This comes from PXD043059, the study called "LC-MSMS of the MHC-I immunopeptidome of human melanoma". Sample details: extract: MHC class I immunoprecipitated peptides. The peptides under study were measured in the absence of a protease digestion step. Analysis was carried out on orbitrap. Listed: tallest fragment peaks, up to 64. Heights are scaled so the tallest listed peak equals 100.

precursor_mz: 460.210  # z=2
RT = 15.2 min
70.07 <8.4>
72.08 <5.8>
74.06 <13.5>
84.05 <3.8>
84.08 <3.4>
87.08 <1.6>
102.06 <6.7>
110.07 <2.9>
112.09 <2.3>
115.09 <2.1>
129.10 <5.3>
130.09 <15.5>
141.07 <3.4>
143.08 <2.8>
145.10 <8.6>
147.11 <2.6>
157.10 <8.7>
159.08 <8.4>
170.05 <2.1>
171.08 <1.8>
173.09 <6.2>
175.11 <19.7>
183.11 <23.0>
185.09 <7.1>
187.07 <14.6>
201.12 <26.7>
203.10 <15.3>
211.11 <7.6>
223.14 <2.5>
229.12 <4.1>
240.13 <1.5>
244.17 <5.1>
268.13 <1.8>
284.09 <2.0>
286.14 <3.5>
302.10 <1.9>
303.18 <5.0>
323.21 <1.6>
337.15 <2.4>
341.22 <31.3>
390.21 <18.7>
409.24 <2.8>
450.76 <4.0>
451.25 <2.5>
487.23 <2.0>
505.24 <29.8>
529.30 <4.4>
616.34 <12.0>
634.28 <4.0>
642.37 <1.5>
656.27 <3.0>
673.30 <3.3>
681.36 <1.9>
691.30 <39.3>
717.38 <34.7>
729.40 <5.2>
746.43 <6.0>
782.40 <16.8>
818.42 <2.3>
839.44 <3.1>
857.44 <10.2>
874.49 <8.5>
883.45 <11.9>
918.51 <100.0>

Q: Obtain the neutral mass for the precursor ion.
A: The calculation (m/z − 1.00728) × 2 returns 918.405 Da.

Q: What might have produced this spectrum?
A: EVGEDSGAR - confident

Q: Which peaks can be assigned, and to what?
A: 72.08 -> V immonium, 84.05 -> E-H2O immonium, 102.06 -> a1, 112.09 -> R-NH3 immonium, 201.12 -> a2, 211.11 -> b2-H2O, 229.12 -> b2, 268.13 -> b3-H2O, 284.09 -> internal-GED-H2O, 286.14 -> b3, 302.10 -> internal-GED, 303.18 -> y3, 337.15 -> y7-H2O²⁺, 390.21 -> y4, 487.23 -> y5-H2O, 505.24 -> y5, 634.28 -> y6, 673.30 -> y7-H2O, 691.30 -> y7

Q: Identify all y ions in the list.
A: y3, y4, y5, y6 and y7.

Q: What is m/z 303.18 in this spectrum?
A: m/z 303.18 is identified as y3, representing the last 3 residues (GAR), charge 1+.